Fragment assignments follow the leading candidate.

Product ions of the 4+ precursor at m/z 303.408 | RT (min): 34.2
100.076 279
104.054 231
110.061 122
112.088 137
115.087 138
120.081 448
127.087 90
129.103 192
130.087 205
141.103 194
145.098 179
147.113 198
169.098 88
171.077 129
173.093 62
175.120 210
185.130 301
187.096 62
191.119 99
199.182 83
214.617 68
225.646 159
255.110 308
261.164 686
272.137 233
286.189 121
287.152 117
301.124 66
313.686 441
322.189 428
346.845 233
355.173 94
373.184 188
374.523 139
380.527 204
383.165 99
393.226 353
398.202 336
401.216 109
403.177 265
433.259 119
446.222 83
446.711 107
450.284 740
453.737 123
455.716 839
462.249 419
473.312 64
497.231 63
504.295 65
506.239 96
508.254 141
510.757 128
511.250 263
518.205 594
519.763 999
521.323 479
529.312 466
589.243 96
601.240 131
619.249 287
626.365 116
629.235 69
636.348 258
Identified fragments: 519.763 y_8++, 450.284 y_3, 261.164 y_4++, 518.205 int. DRMD, 521.323 y_4, 120.081 Imm-F, 462.249 y_7++, 403.177 int. DRM, 511.250 y_8-NH3++, 636.348 y_5, 346.845 y_8+++, 272.137 int. DR, 104.054 Imm-M, 130.087 y_1-NH3, 380.527 y_9+++, 147.113 y_1, 129.103 y_1-H2O, 373.184 int. TDR, 145.098 a_2, 225.646 y_3++, 112.088 Imm-R-NH3, 510.757 y_8-H2O++, 453.737 y_7-NH3++, 286.189 y_2-NH3, 433.259 y_3-NH3, 355.173 int. TDR-H2O, 504.295 y_4-NH3, 173.093 b_2
Proposed peptides:
1. ATDRMDAFRK | 99%
Matched intensity: 54%
Bonds covered: 7 of 9
Organism: Homo sapiens
Precursor neutral mass: 1209.603 Da
Residues the ladder does not order: R4-M5, F8-R9

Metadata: Organism: Homo sapiens. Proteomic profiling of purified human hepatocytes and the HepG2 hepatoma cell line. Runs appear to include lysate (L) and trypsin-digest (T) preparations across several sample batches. Experimental condition: method: Q Exactive, LC-MS/MS. For digestion, trypsin was used. These are HCD spectra.